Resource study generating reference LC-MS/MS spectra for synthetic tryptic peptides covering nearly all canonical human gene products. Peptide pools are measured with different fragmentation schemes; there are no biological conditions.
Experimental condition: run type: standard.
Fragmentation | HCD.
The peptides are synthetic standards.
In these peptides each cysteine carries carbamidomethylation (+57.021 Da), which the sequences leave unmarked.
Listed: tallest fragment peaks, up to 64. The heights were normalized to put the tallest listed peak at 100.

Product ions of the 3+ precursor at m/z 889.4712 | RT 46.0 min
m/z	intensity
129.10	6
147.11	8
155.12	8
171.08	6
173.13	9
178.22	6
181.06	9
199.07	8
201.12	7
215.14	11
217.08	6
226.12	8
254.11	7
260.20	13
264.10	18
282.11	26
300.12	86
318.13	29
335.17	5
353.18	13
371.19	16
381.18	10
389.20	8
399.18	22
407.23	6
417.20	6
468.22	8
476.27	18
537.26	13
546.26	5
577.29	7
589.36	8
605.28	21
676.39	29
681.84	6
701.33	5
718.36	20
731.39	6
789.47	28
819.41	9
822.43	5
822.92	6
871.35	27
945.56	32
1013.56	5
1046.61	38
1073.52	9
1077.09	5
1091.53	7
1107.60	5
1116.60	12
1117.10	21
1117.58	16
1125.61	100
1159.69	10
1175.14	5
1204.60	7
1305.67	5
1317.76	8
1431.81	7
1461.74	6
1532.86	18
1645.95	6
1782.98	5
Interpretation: ESTVPQNQHITNGTLTGVLSLSELK
Assignment confidence: confident
Also possible: none
Calculated mass: 2665.3923 Da
Explained intensity: 69%
Order taken from the database: E1-S2, Q6-Q8, G13-T14, G17-V18, S22-E23
Annotated peaks: 129.10 (y1-H2O) | 147.11 (y1) | 173.13 (internal-TV-CO) | 199.07 (b2-H2O) | 201.12 (internal-TV) | 215.14 (internal-IT) | 217.08 (b2) | 226.12 (internal-PQ) | 260.20 (y2) | 300.12 (b3-H2O) | 318.13 (b3) | 389.20 (a4) | 399.18 (b4-H2O) | 417.20 (b4) | 468.22 (internal-PQNQ) | 476.27 (y4) | 589.36 (y5) | 605.28 (internal-PQNQH) | 676.39 (y6) | 718.36 (internal-PQNQHI) | 789.47 (y7) | 945.56 (y9) | 1046.61 (y10) | 1077.09 (y20^2+) | 1116.60 (y21-H2O^2+) | 1117.10 (y21-NH3^2+) | 1125.61 (y21^2+) | 1159.69 (y11) | 1175.14 (y22^2+) | 1317.76 (y13) | 1431.81 (y14) | 1532.86 (y15) | 1645.95 (y16) | 1782.98 (y17)